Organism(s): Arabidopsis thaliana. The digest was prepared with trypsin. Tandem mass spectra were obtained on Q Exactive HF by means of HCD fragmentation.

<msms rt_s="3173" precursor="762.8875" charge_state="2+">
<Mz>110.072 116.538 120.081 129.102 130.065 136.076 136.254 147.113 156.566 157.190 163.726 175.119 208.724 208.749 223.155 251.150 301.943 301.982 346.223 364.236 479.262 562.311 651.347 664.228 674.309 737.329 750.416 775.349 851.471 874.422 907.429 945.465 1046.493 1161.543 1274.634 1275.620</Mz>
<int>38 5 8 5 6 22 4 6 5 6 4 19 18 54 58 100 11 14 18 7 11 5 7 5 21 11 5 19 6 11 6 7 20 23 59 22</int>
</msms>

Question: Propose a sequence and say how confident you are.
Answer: HLLDTAVTPESADR
ID confidence: 99%

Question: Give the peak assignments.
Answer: 110.072 is imm H | 175.119 is y1+ | 223.155 is a2+ | 251.150 is b2+ | 346.223 is b3-H2O+ | 364.236 is b3+ | 479.262 is b4+ | 651.347 is b6+ | 674.309 is y6+ | 750.416 is b7+ | 775.349 is y7+ | 851.471 is b8+ | 874.422 is y8+ | 945.465 is y9+ | 1161.543 is y11+ | 1274.634 is y12+

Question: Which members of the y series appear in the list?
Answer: y1, y6, y7, y8, y9, y11 and y12.

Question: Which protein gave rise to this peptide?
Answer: (thale cress) hypothetical protein (AT9943_LOCUS17657, A0A7G2F3V5), residues 783 to 796 (shared; other genes: 4).